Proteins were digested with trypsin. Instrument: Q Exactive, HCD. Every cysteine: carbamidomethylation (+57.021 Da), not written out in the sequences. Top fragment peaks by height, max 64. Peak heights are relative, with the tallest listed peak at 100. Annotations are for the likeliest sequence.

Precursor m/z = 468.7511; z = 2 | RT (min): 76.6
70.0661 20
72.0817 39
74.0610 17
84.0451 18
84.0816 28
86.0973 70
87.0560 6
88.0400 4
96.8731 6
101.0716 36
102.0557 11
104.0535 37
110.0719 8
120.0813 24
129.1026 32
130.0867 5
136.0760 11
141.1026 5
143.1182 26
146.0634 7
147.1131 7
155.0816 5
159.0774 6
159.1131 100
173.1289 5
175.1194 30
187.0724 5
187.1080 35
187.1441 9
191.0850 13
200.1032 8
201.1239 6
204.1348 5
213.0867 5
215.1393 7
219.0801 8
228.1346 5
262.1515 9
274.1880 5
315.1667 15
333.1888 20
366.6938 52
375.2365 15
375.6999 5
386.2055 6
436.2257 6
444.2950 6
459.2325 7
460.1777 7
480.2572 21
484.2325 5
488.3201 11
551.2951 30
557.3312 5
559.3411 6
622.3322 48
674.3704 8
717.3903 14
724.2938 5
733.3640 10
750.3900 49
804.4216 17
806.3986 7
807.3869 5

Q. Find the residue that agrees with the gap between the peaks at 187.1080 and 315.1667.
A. Subtraction gives 128.0587, which matches the residue mass of glutamine (Q) (128.0586).

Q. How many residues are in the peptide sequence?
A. Residues: 9.

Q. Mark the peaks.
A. 175.1194 (y(1)), 262.1515 (y(2)), 333.1888 (y(3)), 480.2572 (y(4)), 551.2951 (y(5)), 622.3322 (y(6)), 750.3900 (y(7)), 375.6999 (y(7)++), 187.1080 (b(2)), 315.1667 (b(3)), 386.2055 (b(4)), 733.3640 (y(7)-NH3), 366.6938 (y(7)-H2O++), 159.1131 (a(2)), 159.0774 (internal AS), 200.1032 (internal QA), 228.1346 (internal VQ), 72.0817 (Imm-V), 84.0451 (Imm-Q-NH3), 101.0716 (Imm-Q), 120.0813 (Imm-F)

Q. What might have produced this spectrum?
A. SVQAAFASR
Match confidence: confident, 99%

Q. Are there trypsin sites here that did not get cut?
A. None present.

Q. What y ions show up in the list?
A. y1, y2, y3, y4, y5, y6 and y7.

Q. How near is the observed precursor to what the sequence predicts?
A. theoretical_mz=468.7485; error=+5.5 ppm.

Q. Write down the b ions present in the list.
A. b2, b3 and b4.